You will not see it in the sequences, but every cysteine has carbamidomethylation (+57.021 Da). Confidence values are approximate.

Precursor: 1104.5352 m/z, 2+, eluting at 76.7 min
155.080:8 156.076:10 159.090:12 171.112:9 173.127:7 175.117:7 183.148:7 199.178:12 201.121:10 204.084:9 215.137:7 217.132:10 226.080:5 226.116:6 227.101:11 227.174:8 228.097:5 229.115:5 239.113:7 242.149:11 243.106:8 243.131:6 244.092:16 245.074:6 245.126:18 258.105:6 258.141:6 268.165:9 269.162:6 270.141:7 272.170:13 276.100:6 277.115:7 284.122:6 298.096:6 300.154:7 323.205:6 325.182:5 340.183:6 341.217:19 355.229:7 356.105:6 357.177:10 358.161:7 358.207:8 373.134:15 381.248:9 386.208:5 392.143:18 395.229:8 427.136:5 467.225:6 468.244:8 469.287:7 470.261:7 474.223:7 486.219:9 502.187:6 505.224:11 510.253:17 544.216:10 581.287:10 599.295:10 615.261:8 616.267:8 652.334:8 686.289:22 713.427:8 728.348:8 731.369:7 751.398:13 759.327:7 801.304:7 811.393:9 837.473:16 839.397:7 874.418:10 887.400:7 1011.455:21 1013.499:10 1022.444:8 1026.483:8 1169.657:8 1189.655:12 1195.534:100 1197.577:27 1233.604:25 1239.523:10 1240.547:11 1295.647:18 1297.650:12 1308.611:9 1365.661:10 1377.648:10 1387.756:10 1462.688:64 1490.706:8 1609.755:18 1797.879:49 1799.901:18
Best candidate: LLQDEFPGIPSPLDAAVECH (99%)
PTMs: only the fixed ones
Precursor mass error: -0.5 ppm
Matched intensity: 41%
Backbone bonds with an ion: 14 of 19
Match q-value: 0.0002
Protein's organism: Homo sapiens
Measured neutral mass: 2207.056 Da
Specificity: one end was not made by the enzyme
Residues the ladder does not order: P10-S11, P12-L13, V17-C19
Peak annotations:
1195.534: y11
1462.688: y14
686.289: y6
1011.455: y9
1609.755: y15
392.143: internal DEF
510.253: internal PSPLD
373.134: internal QDE
199.178: a2
242.149: internal AAV
544.216: y4
357.177: internal LQD
599.295: b5
581.287: b5-18
156.076: y1
1365.661: y13
1308.611: y12
268.165: internal PGI
486.219: internal LQDE
227.174: b2
615.261: y5
728.348: b6-18
395.229: internal IPSP
468.244: internal PLDAA
300.154: internal LDA
470.261: b4
355.229: b3
801.304: y7
298.096: y2-18
258.105: internal DAA
427.136: y3-18

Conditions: The sample was taken from Homo sapiens. Recorded for this sample: material: saliva. Peptides were generated by digestion with trypsin. Run on Q Exactive, fragmented with HCD.